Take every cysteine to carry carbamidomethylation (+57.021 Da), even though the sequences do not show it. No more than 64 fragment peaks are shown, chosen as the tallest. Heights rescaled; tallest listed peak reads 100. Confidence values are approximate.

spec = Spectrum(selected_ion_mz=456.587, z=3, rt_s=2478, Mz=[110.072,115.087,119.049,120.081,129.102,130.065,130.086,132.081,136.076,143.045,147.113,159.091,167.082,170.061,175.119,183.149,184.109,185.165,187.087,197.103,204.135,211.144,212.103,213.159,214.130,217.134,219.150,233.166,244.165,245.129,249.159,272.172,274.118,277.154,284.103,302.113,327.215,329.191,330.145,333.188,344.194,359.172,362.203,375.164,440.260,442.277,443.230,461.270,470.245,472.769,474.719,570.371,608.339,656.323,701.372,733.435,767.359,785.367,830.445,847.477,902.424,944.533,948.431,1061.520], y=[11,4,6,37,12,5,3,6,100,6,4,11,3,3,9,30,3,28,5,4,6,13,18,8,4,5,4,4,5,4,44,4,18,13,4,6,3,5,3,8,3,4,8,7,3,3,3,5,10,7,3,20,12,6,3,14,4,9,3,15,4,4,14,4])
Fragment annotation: 120.081 imm(F), 129.102 y1-H2O, 130.086 y1-NH3, 136.076 imm(Y), 147.113 y1, 184.109 int PN-CO, 212.103 int PN, 214.130 int GR, 217.134 int FP-CO, 244.165 y2, 245.129 int FP, 249.159 a2, 277.154 b2, 327.215 int IGR, 359.172 int FPN, 375.164 int PNY, 440.260 y4-NH3, 472.769 y8^2, 570.371 y5, 701.372 int PNYIGR, 733.435 y6, 830.445 y7-NH3, 847.477 y7, 944.533 y8
Likeliest peptide: YIFPNYIGRPK, probability 99%
Modified residues: none; Chemical formula: C67H98N16O15; Explained intensity: 52%; Protein: Uncharacterized protein (RRG08_004591, A0AAE1AL30); Organism: Elysia crispata

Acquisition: Source species: Elysia crispata. The sample: material: mucus; time: adult. Digestion enzyme: trypsin. Fragment spectra were generated by HCD and measured on Q Exactive.